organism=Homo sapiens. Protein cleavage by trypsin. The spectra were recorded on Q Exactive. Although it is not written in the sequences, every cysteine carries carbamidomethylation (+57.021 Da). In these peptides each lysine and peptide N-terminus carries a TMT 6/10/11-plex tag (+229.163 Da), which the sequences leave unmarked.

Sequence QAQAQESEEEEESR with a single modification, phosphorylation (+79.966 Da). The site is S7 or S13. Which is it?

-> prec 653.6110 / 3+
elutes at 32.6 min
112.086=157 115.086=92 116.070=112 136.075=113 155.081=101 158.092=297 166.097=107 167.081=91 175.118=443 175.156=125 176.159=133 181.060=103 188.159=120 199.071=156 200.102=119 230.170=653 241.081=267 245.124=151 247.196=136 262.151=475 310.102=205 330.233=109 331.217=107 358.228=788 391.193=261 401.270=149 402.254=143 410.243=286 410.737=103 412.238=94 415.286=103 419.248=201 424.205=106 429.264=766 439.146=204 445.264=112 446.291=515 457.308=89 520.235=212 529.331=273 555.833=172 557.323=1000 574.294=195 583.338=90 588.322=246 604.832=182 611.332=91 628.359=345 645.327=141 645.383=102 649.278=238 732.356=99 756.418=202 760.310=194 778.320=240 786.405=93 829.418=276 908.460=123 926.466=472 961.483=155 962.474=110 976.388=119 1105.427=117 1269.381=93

So it is S7: QAQAQES(+79.97)EEEEESR. Fits S7, not S13: y2 at 262.151, y3 at 391.193 and y6 at 778.320.

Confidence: almost certain
Annotation: 112.09 -> imm R-NH3, 158.09 -> y1-NH3, 175.12 -> y1, 200.10 -> int. AQ, 230.17 -> tag ion, 245.12 -> y2-NH3, 262.15 -> y2, 330.23 -> a1, 358.23 -> b1, 391.19 -> y3, 401.27 -> a2, 412.24 -> b2-NH3, 429.26 -> b2, 520.24 -> y4, 529.33 -> a3, 557.32 -> b3, 611.33 -> b4-NH3, 628.36 -> b4, 649.28 -> y5, 756.42 -> b5, 760.31 -> y6-H2O, 778.32 -> y6, 976.39 -> y8-H3PO4, 1105.43 -> y9-H3PO4